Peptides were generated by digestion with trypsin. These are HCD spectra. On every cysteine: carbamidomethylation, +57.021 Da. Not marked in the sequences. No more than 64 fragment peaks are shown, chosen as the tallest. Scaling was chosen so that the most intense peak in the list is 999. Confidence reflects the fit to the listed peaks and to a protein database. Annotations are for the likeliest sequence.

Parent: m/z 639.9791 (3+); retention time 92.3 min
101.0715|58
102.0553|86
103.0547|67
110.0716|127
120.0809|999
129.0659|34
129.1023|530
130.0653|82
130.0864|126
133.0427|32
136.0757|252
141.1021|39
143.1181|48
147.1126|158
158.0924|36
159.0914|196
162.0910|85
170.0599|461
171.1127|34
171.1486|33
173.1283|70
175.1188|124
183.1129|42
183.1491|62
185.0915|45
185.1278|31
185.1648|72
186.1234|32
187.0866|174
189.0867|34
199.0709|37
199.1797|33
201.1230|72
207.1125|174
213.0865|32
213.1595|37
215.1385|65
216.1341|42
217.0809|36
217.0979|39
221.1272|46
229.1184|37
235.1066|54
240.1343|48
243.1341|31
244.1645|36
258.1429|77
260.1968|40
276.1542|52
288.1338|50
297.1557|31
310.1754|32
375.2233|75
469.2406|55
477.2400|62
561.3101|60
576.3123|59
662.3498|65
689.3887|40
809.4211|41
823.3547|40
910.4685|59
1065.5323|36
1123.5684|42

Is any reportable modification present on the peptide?
No, none to report.

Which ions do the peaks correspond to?
147.11 (y1 +K); 276.15 (y2 +E); 375.22 (y3 +V); 561.31 (y4 +W); 662.35 (y5 +T); 809.42 (y6 +F); 910.47 (y7 +T); 1123.57 (y10 +GGV); 235.11 (b2 +FS); 129.10 (y1-H2O); 130.09 (y1-NH3); 258.14 (y2-H2O); 217.10 (b2-H2O); 207.11 (a2); 102.06 (immonium E); 120.08 (immonium F); 159.09 (immonium W)

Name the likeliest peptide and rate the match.
FSESSKEGGVTFTWVEK (99%)

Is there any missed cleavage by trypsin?
1: after K6.

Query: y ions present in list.
y1, y2, y3, y4, y5, y6, y7 and y10.

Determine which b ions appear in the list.
b2.